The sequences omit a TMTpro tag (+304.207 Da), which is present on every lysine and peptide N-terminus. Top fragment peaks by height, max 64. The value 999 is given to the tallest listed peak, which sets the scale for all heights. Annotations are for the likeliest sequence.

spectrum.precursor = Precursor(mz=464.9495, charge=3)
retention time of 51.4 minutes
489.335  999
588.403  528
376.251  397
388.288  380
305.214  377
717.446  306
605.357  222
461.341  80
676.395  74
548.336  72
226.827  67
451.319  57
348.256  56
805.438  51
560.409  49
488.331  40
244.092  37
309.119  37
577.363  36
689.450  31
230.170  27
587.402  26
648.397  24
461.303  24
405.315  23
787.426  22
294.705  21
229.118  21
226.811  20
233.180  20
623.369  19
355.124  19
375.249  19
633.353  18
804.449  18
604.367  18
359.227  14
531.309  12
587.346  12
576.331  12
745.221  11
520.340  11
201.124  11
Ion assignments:
451.319  y(1)+
548.336  y(2)+
605.357  y(3)+
676.395  y(4)+
805.438  y(5)+
376.251  b(1)+
489.335  b(2)+
588.403  b(3)+
717.446  b(4)+
531.309  y(2)-NH3+
587.346  y(3)-H2O+
787.426  y(5)-H2O+
348.256  a(1)+
461.341  a(2)+
560.409  a(3)+
689.450  a(4)+
201.124  internal-VE-CO
229.118  internal-VE
355.124  internal-EAGN(-17.03)
305.214  intact tag
Suggested sequence: ALVEAGN(-17.03)K
How sure: more likely than not

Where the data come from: Protease for the digest: trypsin. The experiment used Orbitrap Fusion Lumos as its mass spectrometer.